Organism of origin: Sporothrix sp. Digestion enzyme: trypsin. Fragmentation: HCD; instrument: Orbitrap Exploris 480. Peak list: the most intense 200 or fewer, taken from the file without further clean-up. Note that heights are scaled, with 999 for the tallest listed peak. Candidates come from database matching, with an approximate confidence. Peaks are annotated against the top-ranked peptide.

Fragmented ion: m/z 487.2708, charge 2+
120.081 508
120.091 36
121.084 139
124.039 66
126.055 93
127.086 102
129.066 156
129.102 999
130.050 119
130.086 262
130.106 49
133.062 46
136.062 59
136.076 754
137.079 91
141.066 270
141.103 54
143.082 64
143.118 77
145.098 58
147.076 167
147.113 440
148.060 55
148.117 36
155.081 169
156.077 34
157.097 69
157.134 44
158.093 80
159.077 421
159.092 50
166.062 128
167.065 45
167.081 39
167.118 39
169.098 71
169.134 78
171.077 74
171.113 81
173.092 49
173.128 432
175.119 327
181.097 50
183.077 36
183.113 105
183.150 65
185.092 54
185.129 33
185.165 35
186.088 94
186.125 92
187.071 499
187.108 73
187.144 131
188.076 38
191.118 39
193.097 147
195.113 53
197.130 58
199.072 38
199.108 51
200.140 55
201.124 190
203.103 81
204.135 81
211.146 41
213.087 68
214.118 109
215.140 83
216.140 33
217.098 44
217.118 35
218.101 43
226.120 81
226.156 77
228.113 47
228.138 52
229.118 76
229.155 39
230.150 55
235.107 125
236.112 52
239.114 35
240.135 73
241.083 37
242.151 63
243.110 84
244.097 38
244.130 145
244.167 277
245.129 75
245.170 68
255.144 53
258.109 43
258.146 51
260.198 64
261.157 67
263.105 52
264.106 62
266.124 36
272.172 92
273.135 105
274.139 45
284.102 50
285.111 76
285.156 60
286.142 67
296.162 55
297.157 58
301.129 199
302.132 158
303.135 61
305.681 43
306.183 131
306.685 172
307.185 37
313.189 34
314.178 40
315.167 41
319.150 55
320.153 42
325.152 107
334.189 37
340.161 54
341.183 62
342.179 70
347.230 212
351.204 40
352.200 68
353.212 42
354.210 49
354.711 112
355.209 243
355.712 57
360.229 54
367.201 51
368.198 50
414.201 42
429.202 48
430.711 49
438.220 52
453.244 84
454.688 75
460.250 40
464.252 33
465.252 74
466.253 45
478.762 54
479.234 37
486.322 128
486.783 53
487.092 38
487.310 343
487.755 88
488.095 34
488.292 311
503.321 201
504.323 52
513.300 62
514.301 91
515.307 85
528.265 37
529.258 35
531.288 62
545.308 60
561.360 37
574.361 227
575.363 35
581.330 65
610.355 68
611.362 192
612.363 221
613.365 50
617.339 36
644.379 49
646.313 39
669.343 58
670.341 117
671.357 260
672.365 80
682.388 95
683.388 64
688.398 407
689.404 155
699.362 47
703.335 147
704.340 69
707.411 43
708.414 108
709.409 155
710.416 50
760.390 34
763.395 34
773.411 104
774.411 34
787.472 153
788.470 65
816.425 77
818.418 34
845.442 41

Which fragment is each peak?
* 147.113 = y1
* 260.198 = y2
* 347.230 = y3
* 503.321 = y5
* 574.361 = y6
* 688.398 = y7
* 787.472 = y8
* 187.071 = b2
* 286.142 = b3
* 129.102 = y1-H2O
* 130.086 = y1-NH3
* 159.077 = a2
* 258.146 = a3
* 478.762 = precursor-NH3^2+
* 226.120 = int. GVS-H2O
* 243.110 = int. NAG
* 244.130 = int. GVS
* 285.156 = int. VNA
* 315.167 = int. AGVS
* 342.179 = int. VNAG
* 414.201 = int. EVNA
* 130.106 = y1-H2O M+1
* 148.117 = y1 M+1
* 188.076 = b2 M+1
* 504.323 = y5 M+1
* 575.363 = y6 M+1
* 689.404 = y7 M+1
* 788.470 = y8 M+1

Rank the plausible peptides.
* GEVNAGVSIK (very high)

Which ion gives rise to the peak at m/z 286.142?
mz=286.142; ion=b3; description=the first 3 residues (GEV), charge 1+

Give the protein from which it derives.
T-complex protein 1 subunit delta (CCT4, A0ABP0BR69, Sporothrix eucalyptigena), residues 500 to 509; it is shared, with other genes numbering 1.

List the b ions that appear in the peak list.
b2 and b3.